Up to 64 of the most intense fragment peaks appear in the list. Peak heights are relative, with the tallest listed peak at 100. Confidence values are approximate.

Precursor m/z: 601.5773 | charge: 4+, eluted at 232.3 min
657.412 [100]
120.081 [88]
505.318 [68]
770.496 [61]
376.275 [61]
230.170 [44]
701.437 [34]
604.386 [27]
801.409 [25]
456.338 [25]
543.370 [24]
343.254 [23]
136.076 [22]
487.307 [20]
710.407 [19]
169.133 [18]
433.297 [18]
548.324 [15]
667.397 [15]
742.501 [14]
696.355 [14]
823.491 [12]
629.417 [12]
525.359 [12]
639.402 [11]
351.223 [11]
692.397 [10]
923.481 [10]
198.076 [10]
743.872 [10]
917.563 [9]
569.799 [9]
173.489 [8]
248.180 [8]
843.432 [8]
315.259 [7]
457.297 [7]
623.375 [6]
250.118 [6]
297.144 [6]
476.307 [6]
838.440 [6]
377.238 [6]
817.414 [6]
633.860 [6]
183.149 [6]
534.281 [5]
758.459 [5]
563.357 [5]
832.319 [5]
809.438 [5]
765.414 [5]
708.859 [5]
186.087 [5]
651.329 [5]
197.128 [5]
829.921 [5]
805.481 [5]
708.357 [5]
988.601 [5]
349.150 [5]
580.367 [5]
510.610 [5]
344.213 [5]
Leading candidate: (tmt)-LLSNLFANYAGADTPVEK(tmt) plus a sodium ion in place of a proton (+21.982 Da), site not determined
P(correct): 90%
Precursor neutral mass: 2402.280 Da
Interpreted peaks:
mz,ion
120.081,Imm-F
136.076,Imm-Y
169.133,internal PV-CO
186.087,internal AN
197.128,internal PV
230.170,whole tag
315.259,a1
343.254,b1
349.150,internal ANY
351.223,y4++
376.275,y1
456.338,b2
487.307,y2-H2O
505.318,y2
525.359,b3-H2O
534.281,y8++
543.370,b3
569.799,y9++
604.386,y3
629.417,a4
639.402,b4-H2O
651.329,y10++
657.412,b4
701.437,y4
708.357,y11++
708.859,y11++ iso1
742.501,a5
743.872,y12++
770.496,b5
917.563,b6
988.601,b7

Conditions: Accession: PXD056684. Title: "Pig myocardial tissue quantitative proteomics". The sample derives from Sus scrofa domesticus. Recorded for this sample: strain: Large White; material: myocardial tissue. Protease: trypsin. Measured on Orbitrap Fusion (HCD).